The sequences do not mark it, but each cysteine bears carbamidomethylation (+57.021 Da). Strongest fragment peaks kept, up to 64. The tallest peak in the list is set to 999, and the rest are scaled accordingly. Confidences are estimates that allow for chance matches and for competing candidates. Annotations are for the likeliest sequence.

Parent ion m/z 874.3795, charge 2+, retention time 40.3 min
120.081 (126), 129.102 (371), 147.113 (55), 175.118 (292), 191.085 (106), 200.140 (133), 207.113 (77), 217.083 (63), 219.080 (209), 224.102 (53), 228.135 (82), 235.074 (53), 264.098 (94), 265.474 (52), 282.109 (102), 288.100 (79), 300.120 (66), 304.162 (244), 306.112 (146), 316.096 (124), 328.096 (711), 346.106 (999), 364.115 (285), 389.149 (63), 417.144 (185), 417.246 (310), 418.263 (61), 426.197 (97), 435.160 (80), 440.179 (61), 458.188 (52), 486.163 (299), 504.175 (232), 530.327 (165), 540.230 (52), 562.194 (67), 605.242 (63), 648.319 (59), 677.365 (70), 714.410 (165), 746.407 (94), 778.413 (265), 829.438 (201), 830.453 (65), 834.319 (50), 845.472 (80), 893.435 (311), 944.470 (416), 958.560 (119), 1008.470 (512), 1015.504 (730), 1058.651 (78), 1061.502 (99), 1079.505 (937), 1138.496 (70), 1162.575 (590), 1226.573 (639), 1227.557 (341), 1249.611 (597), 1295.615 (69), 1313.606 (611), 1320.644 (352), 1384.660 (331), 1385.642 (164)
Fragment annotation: y1 +R at 175.118, y2 +E at 304.162, y3 +I at 417.246, y4 +I at 530.327, y5 +M(+15.99) at 677.365, y6 +T at 778.413, y7 +D at 893.435, y8 +D at 1008.470, y9 +A at 1079.505, y10 +F at 1226.573, y11 +S at 1313.606, y12 +A at 1384.660, b2 +ES at 217.083, b3 +M(+15.99) at 364.115, b4 +A at 435.160, y6-CH4SO at 714.410, y7-CH4SO at 829.438, y8-CH4SO at 944.470, y9-CH4SO at 1015.504, y9-H2O at 1061.502, y10-CH4SO at 1162.575, y11-CH4SO at 1249.611, y12-CH4SO at 1320.644, b3-CH4SO at 300.120, b3-H2O at 346.106, b4-H2O at 417.144, b5-CH4SO at 458.188, b5-H2O at 504.175, int M(+15.99)A-CO at 191.085, int M(+15.99)A at 219.080, int SM(+15.99) at 235.074, int SM(+15.99)A-H2O at 288.100, int SM(+15.99)A at 306.112, Imm-F at 120.081
Top hit: ESM(+15.99)ASFADDTM(+15.99)IIER, 99%
Mods: oxidation on M3 and oxidation on M11; Molecular formula: C71H114N18O29S2; Mass error: +0.2 ppm; Explained intensity: 73%; Backbone bonds with an ion: 13 of 14; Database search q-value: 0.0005; Taxon: Legionella pneumophila; Stretches of unproven order: E1-S2

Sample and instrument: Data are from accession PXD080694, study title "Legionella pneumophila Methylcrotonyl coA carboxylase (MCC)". Species listed for the study: Legionella pneumophila subsp. pneumophila and Legionella pneumophila subsp. pneumophila str. Philadelphia 1. Sample details: strain: Philadelphia 1 (ATCC 33152); extract: StrepXT affinity purification, SDS-PAGE gel band. Proteins were subjected to digestion with trypsin. The peptides were measured on Orbitrap Exploris 240.